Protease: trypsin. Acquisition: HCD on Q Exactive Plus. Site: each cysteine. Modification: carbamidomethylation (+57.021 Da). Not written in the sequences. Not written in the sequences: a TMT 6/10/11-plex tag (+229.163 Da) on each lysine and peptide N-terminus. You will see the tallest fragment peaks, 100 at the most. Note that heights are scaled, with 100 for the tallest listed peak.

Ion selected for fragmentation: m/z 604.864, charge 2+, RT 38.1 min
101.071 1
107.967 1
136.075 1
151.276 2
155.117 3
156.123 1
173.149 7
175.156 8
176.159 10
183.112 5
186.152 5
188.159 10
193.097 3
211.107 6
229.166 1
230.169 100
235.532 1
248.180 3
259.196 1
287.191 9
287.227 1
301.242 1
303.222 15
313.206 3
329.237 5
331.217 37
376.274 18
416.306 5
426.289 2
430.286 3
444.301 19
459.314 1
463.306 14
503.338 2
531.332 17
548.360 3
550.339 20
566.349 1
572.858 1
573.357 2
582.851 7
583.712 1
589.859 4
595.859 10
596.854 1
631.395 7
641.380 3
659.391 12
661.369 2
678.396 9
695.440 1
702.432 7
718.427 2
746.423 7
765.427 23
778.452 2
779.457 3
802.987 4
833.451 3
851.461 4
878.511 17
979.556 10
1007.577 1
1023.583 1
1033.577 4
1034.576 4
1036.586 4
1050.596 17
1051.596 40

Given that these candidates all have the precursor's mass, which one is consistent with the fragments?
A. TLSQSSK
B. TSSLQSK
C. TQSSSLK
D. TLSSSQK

Answer: A, TLSQSSK.

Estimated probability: 0.99
Peak annotations:
ion	m/z
cleaved tag	230.17
b1	331.22
y5	765.43
y3	550.34
b2	444.30
y1	376.27
y6	878.51
b3	531.33
a1	303.22
y2	463.31
b4	659.39
p-H2O^2+	595.86
y4	678.40
b5	746.42
a4	631.40
a2	416.31
b4-H2O	641.38
b6	833.45
b2-H2O	426.29
y4-NH3	661.37
a3	503.34
a5	718.43
immonium Q	101.07